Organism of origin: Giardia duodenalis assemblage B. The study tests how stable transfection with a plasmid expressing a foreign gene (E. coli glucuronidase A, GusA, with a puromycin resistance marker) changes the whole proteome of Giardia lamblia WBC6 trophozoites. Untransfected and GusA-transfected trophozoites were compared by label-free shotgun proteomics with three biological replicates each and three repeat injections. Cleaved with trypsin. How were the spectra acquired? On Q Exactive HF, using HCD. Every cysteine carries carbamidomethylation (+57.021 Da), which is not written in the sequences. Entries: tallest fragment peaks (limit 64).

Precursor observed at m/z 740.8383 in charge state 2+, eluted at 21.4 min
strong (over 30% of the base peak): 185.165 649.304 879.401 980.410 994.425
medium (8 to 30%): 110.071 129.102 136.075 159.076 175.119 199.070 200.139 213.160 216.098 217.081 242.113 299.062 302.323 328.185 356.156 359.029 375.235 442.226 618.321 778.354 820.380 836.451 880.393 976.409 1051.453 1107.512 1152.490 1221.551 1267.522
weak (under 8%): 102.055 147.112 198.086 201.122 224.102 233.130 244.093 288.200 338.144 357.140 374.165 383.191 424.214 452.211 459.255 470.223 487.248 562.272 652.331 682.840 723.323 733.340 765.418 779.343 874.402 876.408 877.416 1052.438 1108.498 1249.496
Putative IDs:
1. GTTNIDTESCNLR - 99%
Mods: only the fixed ones | Chemical formula: C57H97N19O25S | Theoretical neutral mass: 1479.6624 Da | Precursor error: -0.2 ppm | Share of listed intensity explained: 40% | Cleavages seen: 10 of 12 | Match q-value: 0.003 | Protein: pyruvate dehydrogenase (NADP(+)) (QR46_1528, A0A132NWP1) | Position in protein: 830-842 | Species: Giardia duodenalis | Peptide ends: one end was not made by the enzyme
Peak labels: [(994.425, "y8"), (879.401, "y7"), (649.304, "y5"), (175.119, "y1"), (1107.512, "y9"), (778.354, "y6"), (242.113, "b3-H2O"), (976.409, "y8-H2O"), (1221.551, "y10"), (356.156, "b4-H2O"), (159.076, "b2"), (487.248, "b5"), (357.140, "b4-NH3"), (374.165, "b4"), (102.055, "immonium E"), (288.200, "y2"), (470.223, "b5-NH3"), (562.272, "y4"), (459.255, "a5")]